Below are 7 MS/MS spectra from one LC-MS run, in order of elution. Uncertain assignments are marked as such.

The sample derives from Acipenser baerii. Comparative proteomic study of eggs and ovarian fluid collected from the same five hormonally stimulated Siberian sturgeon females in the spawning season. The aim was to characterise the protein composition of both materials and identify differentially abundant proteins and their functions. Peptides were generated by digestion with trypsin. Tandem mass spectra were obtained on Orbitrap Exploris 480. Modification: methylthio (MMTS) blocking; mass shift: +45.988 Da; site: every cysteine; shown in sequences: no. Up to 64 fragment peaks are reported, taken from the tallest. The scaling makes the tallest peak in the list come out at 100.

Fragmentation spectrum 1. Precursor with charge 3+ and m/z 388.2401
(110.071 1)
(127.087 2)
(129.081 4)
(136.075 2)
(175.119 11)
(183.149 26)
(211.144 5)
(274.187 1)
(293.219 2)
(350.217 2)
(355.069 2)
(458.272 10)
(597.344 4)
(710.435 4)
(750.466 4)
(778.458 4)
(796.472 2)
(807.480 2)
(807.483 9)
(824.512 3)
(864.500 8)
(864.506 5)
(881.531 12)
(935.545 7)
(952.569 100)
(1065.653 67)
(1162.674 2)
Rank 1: PIAGPLRPSVR
Reliability: very high
Runners-up: none close
Theoretical neutral mass: 1161.6982 Da | Precursor neutral mass: 1161.698 Da
Assigned peaks: 129.081 -> y2-NH3²⁺, 175.119 -> y1, 183.149 -> a2, 211.144 -> b2, 274.187 -> y2, 458.272 -> y4, 597.344 -> y5-NH3, 710.435 -> y6-NH3, 807.483 -> y7-NH3, 824.512 -> y7, 864.506 -> y8-NH3, 881.531 -> y8, 935.545 -> y9-NH3, 952.569 -> y9, 1065.653 -> y10

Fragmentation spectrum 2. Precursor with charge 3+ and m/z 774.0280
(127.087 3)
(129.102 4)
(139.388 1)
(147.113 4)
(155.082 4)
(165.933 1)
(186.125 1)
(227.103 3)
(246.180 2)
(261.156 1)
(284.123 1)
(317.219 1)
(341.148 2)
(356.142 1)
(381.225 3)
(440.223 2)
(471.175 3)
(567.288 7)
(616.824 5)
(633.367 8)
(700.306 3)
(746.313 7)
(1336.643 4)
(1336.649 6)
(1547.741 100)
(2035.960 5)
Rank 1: GPEPQDVEMPEEDASAAGKPHK as its M+1 isotope
Reliability: low
Runners-up: none close
Precursor neutral mass: 2319.062 Da (M+1 peak)
Assigned peaks: 127.087 -> a2, 129.102 -> y1-H2O, 147.113 -> y1, 155.082 -> b2, 284.123 -> b3, 381.225 -> y3, 1336.649 -> y13, 2035.960 -> y19

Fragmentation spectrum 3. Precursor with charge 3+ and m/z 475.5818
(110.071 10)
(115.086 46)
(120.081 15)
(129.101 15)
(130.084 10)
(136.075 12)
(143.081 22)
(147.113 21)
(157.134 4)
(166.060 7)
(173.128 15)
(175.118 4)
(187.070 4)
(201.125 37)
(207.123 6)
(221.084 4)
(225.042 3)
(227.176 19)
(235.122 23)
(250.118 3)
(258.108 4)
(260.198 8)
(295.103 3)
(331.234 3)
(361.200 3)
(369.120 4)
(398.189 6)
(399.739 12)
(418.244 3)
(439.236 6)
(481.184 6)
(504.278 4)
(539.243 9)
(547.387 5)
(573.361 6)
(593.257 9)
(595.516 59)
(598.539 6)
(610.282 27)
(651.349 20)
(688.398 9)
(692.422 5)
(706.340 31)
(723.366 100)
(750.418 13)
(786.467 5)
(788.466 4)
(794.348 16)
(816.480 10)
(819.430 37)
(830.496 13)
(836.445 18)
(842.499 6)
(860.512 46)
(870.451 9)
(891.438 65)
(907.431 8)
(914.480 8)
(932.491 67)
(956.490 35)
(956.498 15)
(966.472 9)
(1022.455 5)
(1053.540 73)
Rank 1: AADIPHMDIEALK as its M+1 isotope
Reliability: very high
Runners-up: none close
Theoretical neutral mass: 1422.7177 Da | Precursor neutral mass: 1423.724 Da (M+1 peak)
Assigned peaks: 110.071 -> imm(H), 115.086 -> a2, 129.101 -> y1-H2O, 130.084 -> y1-NH3, 143.081 -> b2, 147.113 -> y1, 258.108 -> b3, 260.198 -> y2, 331.234 -> y3, 481.184 -> int. PHMD, 573.361 -> y5, 819.430 -> y7, 956.490 -> y8, 1053.540 -> y9

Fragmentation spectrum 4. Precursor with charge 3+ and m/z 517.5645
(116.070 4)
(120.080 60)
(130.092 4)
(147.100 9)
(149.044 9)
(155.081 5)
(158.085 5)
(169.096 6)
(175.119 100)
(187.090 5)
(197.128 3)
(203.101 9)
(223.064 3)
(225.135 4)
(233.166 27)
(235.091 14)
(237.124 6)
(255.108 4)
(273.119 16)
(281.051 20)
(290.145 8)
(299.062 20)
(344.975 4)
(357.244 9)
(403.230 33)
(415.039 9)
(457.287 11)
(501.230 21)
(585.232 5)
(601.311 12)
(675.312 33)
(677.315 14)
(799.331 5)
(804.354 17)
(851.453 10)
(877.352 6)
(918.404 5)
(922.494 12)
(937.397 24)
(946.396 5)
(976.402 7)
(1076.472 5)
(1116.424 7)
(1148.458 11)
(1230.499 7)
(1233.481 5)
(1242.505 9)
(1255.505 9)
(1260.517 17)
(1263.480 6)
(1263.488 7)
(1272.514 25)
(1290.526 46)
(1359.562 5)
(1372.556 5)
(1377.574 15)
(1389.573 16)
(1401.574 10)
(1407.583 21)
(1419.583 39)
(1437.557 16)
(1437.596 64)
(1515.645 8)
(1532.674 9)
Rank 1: unassigned
Precursor neutral mass: 1549.672 Da

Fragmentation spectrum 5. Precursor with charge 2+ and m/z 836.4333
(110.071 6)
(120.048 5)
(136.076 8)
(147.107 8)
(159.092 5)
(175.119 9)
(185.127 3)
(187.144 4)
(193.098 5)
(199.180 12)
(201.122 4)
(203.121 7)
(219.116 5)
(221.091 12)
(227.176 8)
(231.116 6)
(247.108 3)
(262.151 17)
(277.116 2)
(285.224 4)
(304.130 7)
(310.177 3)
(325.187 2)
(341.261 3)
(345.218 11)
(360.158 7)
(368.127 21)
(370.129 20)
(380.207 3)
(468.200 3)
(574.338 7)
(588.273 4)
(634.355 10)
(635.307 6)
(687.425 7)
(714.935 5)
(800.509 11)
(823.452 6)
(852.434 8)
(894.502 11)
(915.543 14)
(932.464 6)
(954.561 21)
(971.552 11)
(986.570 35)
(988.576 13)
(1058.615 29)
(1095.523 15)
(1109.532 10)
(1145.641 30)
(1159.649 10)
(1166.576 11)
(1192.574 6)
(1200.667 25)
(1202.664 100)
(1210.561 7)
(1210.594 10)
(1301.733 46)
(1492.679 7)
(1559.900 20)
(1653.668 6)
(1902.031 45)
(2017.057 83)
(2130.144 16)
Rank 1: FSM[Oxidation]EGISTILQTGIR as its M+3 isotope
Reliability: very low
Runners-up: none close
Precursor neutral mass: 1670.852 Da (M+3 peak)
Assigned peaks: 175.119 -> y1, 345.218 -> y3, 574.338 -> y5, 687.425 -> y6, 800.509 -> y7, 971.552 -> y9-NH3, 988.576 -> y9, 1095.523 -> b10

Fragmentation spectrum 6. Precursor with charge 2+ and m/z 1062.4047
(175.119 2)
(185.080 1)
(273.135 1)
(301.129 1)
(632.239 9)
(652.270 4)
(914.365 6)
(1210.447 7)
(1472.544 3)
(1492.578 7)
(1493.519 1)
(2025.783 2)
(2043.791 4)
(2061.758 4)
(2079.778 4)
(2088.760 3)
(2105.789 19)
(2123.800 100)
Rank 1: NWLTDFDWNYDGNHCR + a sodium ion in place of a proton (+21.982 Da) (site open)
Reliability: low
Runners-up: none close
Precursor neutral mass: 2122.795 Da
Assigned peaks: 175.119 -> y1, 273.135 -> a2, 301.129 -> b2, 632.239 -> y5, 652.270 -> b5, 914.365 -> b7, 1210.447 -> y9, 1472.544 -> y11, 1492.578 -> b11, 2123.800 -> parent

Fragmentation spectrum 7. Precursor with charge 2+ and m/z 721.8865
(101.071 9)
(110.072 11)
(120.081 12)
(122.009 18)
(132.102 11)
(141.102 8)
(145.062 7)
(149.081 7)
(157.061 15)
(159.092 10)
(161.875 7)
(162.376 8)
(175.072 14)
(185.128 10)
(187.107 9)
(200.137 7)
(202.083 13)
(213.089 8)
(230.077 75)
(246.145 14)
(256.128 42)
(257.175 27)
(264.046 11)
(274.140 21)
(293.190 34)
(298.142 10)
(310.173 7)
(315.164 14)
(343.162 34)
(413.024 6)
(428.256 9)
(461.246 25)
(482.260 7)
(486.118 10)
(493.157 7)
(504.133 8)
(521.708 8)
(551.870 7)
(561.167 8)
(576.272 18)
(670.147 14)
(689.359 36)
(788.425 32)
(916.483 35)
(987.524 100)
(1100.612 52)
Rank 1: NN[Deamidated]ILAQVLDQSAR
Reliability: low
Runners-up: N[Deamidated]NILAQVLDQSAR (very low)
Precursor neutral mass: 1441.758 Da
Assigned peaks (top candidate): 101.071 -> imm(Q), 185.128 -> int. LA, 202.083 -> a2, 230.077 -> b2, 315.164 -> a3, 343.162 -> b3, 461.246 -> y4, 576.272 -> y5, 689.359 -> y6, 788.425 -> y7, 916.483 -> y8, 987.524 -> y9, 1100.612 -> y10